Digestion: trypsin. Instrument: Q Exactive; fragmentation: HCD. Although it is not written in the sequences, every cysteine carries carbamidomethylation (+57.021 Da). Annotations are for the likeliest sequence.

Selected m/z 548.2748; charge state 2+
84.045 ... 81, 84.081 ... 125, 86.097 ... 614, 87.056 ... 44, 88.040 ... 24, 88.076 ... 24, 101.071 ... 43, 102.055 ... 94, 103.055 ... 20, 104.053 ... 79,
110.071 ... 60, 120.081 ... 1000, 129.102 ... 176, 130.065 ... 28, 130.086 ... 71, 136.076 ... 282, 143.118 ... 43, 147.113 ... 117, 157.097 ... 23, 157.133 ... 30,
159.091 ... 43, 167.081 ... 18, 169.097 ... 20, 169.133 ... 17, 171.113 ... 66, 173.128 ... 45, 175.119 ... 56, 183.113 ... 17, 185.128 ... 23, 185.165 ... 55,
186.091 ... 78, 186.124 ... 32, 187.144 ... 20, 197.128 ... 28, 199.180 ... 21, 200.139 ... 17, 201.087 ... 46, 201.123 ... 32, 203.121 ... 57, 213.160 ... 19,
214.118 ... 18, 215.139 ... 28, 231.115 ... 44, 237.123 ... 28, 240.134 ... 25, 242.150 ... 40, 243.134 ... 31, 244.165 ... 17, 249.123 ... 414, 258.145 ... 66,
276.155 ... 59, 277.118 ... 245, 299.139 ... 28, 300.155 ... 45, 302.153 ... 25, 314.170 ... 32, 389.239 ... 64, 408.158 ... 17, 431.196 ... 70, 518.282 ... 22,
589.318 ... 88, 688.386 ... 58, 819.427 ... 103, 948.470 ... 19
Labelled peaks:
mz,ion
147.113,y1
276.155,y2
389.239,y3
518.282,y4
589.318,y5
688.386,y6
819.427,y7
948.470,y8
277.118,b2
408.158,b3
129.102,y1-H2O
130.086,y1-NH3
258.145,y2-H2O
249.123,a2
143.118,internal-VA-CO
171.113,internal-VA
201.087,internal-AE
203.121,internal-MV-CO
215.139,internal-EI-CO
231.115,internal-MV
243.134,internal-EI
300.155,internal-VAE
302.153,internal-MVA
314.170,internal-AEI
431.196,internal-EMVA
84.045,Imm-E-H2O
84.081,Imm-K-NH3
86.097,Imm-L/I
102.055,Imm-E
104.053,Imm-M
120.081,Imm-F
ID: FEMVAEIEK, 99%
Molecular formula: C49H78N10O16S; Backbone bonds with an ion: 8 of 8